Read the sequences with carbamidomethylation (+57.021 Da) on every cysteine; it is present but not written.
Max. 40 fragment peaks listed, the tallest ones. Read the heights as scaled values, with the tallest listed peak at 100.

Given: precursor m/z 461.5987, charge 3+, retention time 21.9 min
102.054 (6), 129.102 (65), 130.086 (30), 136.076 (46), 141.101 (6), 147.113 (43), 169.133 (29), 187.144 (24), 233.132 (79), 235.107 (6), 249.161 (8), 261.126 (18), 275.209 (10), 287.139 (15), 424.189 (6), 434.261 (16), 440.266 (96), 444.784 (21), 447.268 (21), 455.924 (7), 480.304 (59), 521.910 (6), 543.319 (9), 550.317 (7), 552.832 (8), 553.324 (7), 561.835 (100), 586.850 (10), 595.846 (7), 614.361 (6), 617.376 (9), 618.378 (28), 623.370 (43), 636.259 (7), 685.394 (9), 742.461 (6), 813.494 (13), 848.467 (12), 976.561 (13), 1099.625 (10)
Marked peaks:
mz,ion
129.102,y1-H2O
130.086,y1-NH3
136.076,imm. Y
147.113,y1
233.132,a2
235.107,int(YA)
261.126,b2
275.209,y2
424.189,b3
440.266,parent-CH4SO^3
444.784,y8^2
455.924,parent-NH3^3
480.304,y9^2
552.832,y10-H2O^2
553.324,y10-NH3^2
561.835,y10^2
618.378,y11^2
Top candidate: M(+15.99)LYAATRATLKK
Certainty: near certain
PTMs: oxidation on M1 | Residues the ladder does not order: A5-L10

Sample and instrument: Biological source: Homo sapiens. The protein sample was treated with trypsin for digestion. These are HCD spectra.